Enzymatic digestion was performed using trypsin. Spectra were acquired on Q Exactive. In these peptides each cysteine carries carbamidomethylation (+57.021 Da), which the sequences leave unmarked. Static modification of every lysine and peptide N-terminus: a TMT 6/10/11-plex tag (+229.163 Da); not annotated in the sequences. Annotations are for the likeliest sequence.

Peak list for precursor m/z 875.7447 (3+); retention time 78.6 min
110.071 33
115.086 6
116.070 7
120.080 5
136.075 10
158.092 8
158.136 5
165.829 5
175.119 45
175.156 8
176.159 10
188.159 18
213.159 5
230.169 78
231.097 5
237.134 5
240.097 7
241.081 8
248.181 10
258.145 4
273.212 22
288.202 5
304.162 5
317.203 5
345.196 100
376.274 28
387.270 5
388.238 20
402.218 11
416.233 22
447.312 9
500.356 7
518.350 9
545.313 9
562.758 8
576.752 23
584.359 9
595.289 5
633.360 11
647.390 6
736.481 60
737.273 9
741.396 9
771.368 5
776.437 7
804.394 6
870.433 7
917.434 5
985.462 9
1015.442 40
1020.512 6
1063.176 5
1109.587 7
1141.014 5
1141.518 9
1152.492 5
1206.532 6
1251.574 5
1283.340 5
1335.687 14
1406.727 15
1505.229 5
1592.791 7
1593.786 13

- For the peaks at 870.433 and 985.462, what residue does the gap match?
  Spacing 115.029 -> aspartate (D), residue mass 115.027.

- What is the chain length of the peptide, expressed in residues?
  Residue count: 19.

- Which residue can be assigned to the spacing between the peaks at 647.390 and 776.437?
  The distance between the peaks is 129.047, which fits the residue mass of glutamate (E), 129.043.

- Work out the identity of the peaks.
  345.20 -> b1 | 230.17 -> tag ion | 376.27 -> y1 | 402.22 -> b2 | 136.08 -> imm Y | 741.40 -> b5 | 985.46 -> b7 | 1141.52 -> y18++ iso1 | 447.31 -> y2 | 518.35 -> y3 | 776.44 -> y5 | 870.43 -> b6 | 647.39 -> y4 | 1141.01 -> y18++ | 317.20 -> a1

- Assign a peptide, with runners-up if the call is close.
  N(deam)GPLEEDGERYDEDEEAAK, 99%

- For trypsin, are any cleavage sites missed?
  Yes; the enzyme missed 1, after R10.

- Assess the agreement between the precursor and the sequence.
  Since the calculated m/z is 875.7450, the error works out to -0.3 ppm.

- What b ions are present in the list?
  b1, b2, b5, b6 and b7.